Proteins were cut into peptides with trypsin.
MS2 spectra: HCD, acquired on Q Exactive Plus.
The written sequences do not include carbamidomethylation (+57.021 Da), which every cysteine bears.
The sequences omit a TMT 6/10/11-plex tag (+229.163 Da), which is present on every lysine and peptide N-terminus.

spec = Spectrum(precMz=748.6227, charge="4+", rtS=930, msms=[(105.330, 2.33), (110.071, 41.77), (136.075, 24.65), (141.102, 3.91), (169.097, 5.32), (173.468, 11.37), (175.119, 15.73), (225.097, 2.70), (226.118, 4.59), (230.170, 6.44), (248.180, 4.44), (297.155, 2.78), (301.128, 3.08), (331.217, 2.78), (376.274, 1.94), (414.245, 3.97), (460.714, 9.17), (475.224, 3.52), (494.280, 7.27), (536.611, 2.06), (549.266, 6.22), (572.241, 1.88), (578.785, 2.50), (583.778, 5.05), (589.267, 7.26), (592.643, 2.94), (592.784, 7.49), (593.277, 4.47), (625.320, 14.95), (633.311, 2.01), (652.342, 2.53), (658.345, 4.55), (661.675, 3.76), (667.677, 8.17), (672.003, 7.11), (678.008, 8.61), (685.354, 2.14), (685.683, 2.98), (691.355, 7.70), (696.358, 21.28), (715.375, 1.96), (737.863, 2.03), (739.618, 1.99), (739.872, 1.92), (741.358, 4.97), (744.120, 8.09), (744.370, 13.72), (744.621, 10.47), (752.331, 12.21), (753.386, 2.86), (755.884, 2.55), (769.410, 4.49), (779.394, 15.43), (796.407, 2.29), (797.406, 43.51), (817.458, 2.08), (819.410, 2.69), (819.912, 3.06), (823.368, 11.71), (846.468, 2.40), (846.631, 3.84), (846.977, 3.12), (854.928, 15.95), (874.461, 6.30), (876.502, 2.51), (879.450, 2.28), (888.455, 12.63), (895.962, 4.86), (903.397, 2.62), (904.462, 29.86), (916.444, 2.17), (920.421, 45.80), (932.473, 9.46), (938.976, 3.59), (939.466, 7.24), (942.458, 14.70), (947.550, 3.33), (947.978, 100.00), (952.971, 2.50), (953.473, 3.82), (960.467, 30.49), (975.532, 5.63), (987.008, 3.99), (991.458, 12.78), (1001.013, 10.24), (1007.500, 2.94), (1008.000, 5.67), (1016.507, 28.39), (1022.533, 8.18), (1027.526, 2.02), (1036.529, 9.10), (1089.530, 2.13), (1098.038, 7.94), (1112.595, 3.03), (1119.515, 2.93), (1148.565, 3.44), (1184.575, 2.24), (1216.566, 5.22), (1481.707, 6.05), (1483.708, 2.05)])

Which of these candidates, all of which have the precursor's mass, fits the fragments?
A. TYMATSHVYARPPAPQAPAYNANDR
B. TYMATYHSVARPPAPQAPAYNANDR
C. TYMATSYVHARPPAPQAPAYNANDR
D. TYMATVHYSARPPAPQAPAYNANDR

Answer: B
Counting the matched b and y ions gives 29 for A, 36 for B, 29 for C and 29 for D.

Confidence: 0.99
Ion assignments: 110.071 is imm H | 136.075 is imm Y | 141.102 is int(PA-CO) | 169.097 is int(PA) | 175.119 is y1 | 225.097 is int(HS) | 226.118 is int(PQ) | 230.170 is tag ion | 297.155 is int(APQ) | 301.128 is int(YH) | 331.217 is b1 | 414.245 is int(SVAR) | 460.714 is y8 2+ | 475.224 is y4 | 494.280 is b2 | 536.611 is b12 3+ | 549.266 is b7 2+ | 572.241 is y5-NH3 | 583.778 is b8-H2O 2+ | 589.267 is y5 | 592.643 is b14 3+ | 592.784 is b8 2+ | 625.320 is b3 | 633.311 is b9-H2O 2+ | 667.677 is b16 3+ | 678.008 is y19 3+ | 691.355 is b17 3+ | 696.358 is b4 | 741.358 is y14 2+ | 744.120 is prec-H2O 4+ | 744.370 is prec-NH3 4+ | 744.621 is prec-NH3 4+ isotope | 752.331 is y6 | 755.884 is b11 2+ | 769.410 is a5 | 779.394 is b5-H2O | 797.406 is b5 | 819.410 is y15 2+ | 819.912 is y15 2+ isotope | 823.368 is y7 | 854.928 is y16 2+ | 879.450 is b14-H2O 2+ | 888.455 is b14 2+ | 903.397 is y8-NH3 | 904.462 is y17 2+ | 920.421 is y8 | 932.473 is a6 | 938.976 is y18-H2O 2+ | 939.466 is y18-NH3 2+ | 942.458 is b6-H2O | 947.978 is y18 2+ | 960.467 is b6 | 991.458 is y9 | 1001.013 is b16 2+ | 1007.500 is y19-H2O 2+ | 1008.000 is y19-NH3 2+ | 1016.507 is y19 2+ | 1027.526 is b17-H2O 2+ | 1036.529 is b17 2+ | 1089.530 is y20-NH3 2+ | 1098.038 is y20 2+ | 1119.515 is y10 | 1148.565 is y21 2+ | 1216.566 is y11 | 1481.707 is y14